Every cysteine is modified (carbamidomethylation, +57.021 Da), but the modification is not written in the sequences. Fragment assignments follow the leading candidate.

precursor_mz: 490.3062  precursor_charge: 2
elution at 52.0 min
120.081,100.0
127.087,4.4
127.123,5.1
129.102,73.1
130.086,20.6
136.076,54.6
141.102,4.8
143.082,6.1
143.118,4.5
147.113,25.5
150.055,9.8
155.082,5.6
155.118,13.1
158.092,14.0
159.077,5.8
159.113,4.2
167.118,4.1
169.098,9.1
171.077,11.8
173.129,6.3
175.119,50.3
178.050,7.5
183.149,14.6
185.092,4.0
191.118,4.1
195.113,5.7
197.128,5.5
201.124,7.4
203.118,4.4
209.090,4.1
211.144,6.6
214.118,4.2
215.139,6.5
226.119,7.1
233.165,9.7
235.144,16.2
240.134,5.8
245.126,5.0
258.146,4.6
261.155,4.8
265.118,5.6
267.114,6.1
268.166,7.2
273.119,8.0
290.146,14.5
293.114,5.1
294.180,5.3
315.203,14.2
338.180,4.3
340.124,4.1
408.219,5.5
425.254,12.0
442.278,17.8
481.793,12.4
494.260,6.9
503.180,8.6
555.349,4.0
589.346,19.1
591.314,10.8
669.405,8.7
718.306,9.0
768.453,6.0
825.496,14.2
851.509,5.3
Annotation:
| m/z | ion |
|---|---|
| 175.119 | y(1)+ +R |
| 442.278 | y(4)+ +PGL |
| 669.405 | y(6)+ +NI |
| 825.496 | y(8)+ +GV |
| 155.118 | b(1)+ +(+26)-K |
| 425.254 | b(4)+ +GVN |
| 158.092 | y(1)-NH3+ |
| 195.113 | b(2)-NH3+ |
| 294.180 | b(3)-NH3+ |
| 261.155 | b(5)-NH3++ |
| 127.123 | a(1)+ |
| 481.793 | parent-NH3++ |
| 268.166 | IPG internal |
Suggested sequence: (+26)-KGVNIPGLR
Match probability: 0.80

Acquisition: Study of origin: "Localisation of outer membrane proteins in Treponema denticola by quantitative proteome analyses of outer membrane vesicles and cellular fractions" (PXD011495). The sample derives from Treponema denticola ATCC 35405. Recorded for this sample: strain: ATCC 35405. Proteins were cut into peptides with trypsin. The mass spectrometer was Q Exactive.